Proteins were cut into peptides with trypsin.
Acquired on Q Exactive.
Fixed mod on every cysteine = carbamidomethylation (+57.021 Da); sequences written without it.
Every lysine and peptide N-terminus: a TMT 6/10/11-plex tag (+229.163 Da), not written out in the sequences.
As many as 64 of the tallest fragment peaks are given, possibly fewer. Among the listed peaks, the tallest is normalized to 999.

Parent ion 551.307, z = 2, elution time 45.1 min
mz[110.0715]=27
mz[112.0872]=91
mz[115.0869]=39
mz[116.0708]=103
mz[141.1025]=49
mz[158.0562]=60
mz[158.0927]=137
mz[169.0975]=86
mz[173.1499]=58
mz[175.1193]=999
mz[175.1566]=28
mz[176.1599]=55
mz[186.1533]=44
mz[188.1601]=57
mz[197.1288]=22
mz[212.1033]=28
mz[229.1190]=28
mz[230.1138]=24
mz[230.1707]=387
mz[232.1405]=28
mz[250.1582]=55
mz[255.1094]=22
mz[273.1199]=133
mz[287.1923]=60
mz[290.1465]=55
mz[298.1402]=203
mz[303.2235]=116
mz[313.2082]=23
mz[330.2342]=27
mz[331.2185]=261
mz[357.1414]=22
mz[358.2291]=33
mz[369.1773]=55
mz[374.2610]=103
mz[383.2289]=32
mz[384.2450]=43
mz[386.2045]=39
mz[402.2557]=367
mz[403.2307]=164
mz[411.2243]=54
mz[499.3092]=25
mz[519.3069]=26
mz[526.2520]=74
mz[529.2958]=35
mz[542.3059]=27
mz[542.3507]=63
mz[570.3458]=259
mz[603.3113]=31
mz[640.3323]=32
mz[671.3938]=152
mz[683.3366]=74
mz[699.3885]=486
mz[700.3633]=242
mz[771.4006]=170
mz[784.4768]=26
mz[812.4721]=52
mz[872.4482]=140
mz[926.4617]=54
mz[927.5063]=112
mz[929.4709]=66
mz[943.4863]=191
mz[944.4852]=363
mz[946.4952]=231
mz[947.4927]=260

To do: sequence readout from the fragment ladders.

The precursor appears at m/z 551.307 with charge 2+; its neutral mass is 1100.599 Da.

Series: y; read from: C-terminus; start: water plus a proton (19.018):
y1 175.1193: +156.1015 = R
y2 290.1465: +115.0272 = D
y3 403.2307: +113.0842 = L/I
y5 603.3113: +200.0806 = a gap (could be A + E, in either order)
y6 700.3633: +97.0520 = P
y7 771.4006: +71.0373 = A
Between the last y ion and the whole peptide (MH+): 330.21 = T with the terminal +229.16

b series, reading in from the N-terminus, initial value a proton (1.007):
b1 331.2185: +330.2112 = T with the terminal +229.16
b2 402.2557: +71.0372 = A
b3 499.3092: +97.0535 = P
b4 570.3458: +71.0366 = A
b5 699.3885: +129.0427 = E
b6 812.4721: +113.0836 = L/I
b7 927.5063: +115.0342 = D
Interval from the last b ion to the full peptide (MH+ less H2O): 156.09 = R

Record: peptide TAPAEIDR, matched; mass 1100.603 Da, calculated. Note that the steps do not separate L from I.

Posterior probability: 99%
Marked peaks: 112.0872 (imm. R-NH3), 141.1025 (int. AP-CO), 158.0927 (y1-NH3), 169.0975 (int. AP), 175.1193 (y1), 229.1190 (int. ID), 230.1707 (cleaved tag), 273.1199 (y2-NH3), 290.1465 (y2), 298.1402 (int. PAE), 303.2235 (a1), 331.2185 (b1), 369.1773 (int. APAE), 374.2610 (a2), 384.2450 (b2-H2O), 386.2045 (y7++), 402.2557 (b2), 403.2307 (y3), 411.2243 (int. PAEI), 499.3092 (b3), 526.2520 (int. PAEID), 542.3059 (p-H2O++), 542.3507 (a4), 570.3458 (b4), 603.3113 (y5), 671.3938 (a5), 683.3366 (y6-NH3), 699.3885 (b5), 700.3633 (y6), 771.4006 (y7), 784.4768 (a6), 812.4721 (b6), 927.5063 (b7)